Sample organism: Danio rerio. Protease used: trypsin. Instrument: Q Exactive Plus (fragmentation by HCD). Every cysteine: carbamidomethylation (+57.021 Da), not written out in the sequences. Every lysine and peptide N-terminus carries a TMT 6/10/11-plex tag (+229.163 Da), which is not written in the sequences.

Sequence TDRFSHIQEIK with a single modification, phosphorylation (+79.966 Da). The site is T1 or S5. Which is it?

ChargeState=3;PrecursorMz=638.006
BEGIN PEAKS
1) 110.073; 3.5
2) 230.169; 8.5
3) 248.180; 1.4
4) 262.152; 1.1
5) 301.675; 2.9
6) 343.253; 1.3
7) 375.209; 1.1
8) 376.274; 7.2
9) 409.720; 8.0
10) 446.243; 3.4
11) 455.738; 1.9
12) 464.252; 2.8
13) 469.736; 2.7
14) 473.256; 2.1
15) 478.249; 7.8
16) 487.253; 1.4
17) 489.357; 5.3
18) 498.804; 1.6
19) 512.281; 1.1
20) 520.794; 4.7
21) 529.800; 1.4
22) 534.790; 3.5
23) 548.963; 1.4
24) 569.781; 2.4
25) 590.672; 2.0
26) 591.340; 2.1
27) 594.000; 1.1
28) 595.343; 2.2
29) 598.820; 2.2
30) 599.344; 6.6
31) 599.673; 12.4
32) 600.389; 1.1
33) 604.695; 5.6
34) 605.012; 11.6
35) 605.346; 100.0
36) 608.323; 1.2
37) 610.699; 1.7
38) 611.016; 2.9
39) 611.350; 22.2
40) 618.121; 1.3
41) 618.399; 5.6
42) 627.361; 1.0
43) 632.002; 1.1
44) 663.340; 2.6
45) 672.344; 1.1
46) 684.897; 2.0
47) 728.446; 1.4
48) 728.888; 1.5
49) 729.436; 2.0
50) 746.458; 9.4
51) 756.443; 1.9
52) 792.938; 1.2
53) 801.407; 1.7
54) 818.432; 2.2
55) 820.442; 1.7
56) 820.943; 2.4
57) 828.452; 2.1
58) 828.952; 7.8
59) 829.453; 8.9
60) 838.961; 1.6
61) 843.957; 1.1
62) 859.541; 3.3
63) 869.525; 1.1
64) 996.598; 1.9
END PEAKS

Judged by b3^2+ at 301.675, b4^2+ at 375.209 and b2 at 446.243, the fit is to S5 and not to T1. TDRFS[Phospho]HIQEIK, with S5 as the site.

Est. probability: 99%
Peak assignments: 605.346 (prec-H3PO4^3+); 746.458 (y4); 230.169 (tag ion); 409.720 (b5-H3PO4^2+); 478.249 (b6-H3PO4^2+); 376.274 (y1); 618.399 (y3); 489.357 (y2); 110.073 (H immonium); 534.790 (b7-H3PO4^2+); 446.243 (b2); 859.541 (y5); 301.675 (b3^2+); 663.340 (b9-H3PO4^2+); 598.820 (b8-H3PO4^2+); 818.432 (b5-H3PO4); 684.897 (y9-H3PO4^2+); 729.436 (y4-NH3); 996.598 (y6); 498.804 (y6^2+); 728.446 (y4-H2O); 600.389 (y3-H2O); 632.002 (prec-H2O^3+); 375.209 (b4^2+)